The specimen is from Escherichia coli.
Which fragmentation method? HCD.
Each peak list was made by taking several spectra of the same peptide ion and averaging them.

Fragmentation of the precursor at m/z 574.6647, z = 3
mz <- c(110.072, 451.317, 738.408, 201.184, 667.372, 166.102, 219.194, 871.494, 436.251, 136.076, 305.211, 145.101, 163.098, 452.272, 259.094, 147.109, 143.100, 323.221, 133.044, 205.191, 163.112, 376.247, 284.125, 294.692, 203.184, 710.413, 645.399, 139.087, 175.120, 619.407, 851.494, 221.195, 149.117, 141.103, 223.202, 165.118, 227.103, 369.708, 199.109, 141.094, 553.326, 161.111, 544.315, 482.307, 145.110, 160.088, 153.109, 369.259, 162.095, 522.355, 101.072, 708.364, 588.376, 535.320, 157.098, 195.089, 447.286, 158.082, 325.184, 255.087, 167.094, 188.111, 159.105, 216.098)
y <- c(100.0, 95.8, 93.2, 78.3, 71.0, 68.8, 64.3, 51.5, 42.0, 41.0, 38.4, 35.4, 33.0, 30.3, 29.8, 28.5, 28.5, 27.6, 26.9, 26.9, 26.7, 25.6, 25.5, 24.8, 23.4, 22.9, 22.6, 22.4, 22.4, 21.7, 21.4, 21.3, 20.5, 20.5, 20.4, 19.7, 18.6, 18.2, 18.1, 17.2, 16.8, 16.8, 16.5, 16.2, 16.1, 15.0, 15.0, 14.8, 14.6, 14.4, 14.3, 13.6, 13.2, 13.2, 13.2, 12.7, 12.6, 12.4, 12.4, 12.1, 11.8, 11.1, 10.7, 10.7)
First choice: [iTRAQ8plex]-FTNALPEGHK[iTRAQ8plex]
Reliability: 99%
Modified residues: an iTRAQ 8-plex tag on the N-terminus and an iTRAQ 8-plex tag on K10 | Intensity explained: 37% | Protein match: Peptidase E (pepE, P0A7C6) | Order not shown by the fragments: F1-T2, P6-E7
Peak assignments: 451.317 is y1, 588.376 is y2, 294.692 is y2++, 645.399 is y3, 871.494 is y5, 436.251 is y5++, 553.326 is b2, 667.372 is b3, 738.408 is b4, 851.494 is b5, 535.320 is b2-H2O, 710.413 is a4, 284.125 is internal PEG, 110.072 is immonium H, 305.211 is whole tag